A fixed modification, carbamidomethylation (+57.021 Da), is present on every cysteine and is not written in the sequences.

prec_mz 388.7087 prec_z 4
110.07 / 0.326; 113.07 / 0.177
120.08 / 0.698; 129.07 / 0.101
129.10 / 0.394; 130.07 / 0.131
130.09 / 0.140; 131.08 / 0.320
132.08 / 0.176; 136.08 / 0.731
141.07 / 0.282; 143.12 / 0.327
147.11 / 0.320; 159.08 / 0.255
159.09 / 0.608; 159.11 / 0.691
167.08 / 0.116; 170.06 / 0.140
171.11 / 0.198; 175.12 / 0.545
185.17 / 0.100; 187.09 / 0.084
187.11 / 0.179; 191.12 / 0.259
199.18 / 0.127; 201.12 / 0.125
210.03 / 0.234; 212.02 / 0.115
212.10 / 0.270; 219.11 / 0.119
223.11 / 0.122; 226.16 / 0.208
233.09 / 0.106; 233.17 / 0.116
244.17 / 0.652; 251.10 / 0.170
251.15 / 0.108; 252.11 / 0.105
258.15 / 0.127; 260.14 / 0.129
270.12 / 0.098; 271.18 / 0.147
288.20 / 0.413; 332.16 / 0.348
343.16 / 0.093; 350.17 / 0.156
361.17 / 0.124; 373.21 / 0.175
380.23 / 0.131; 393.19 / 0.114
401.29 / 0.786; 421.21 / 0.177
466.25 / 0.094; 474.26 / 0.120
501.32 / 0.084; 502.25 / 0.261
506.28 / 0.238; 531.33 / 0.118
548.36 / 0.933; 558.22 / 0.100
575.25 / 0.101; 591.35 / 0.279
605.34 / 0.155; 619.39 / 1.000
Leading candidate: YSVAVTWGGHHIPK
Conf.: 99%
Other contenders: none
PTMs: none
Monoisotopic mass: 1550.7994 Da
Source protein: Filamin-B (Flnb, Q80X90)
Residues: 523-536
Organism: Mus musculus
Precursor neutral mass: 1550.806 Da
Interpreted peaks: imm. H = 110.07, y1-H2O = 129.10, y1-NH3 = 130.09, imm. Y = 136.08, y1 = 147.11, imm. W = 159.09, a2 = 223.11, y2-H2O = 226.16, b2-H2O = 233.09, y2 = 244.17, b2 = 251.10, int(GGH) = 252.11, int(SVA) = 258.15, b3-H2O = 332.16, b3 = 350.17, y7^2 = 373.21, b4 = 421.21, y8^2 = 466.25

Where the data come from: The sample originates from Mus musculus. Sample conditions: strain: GAN-KP gastric cancer cells; material: extracellular vesicles from conditioned medium. Digestion protease: trypsin. Acquisition was done on Q Exactive.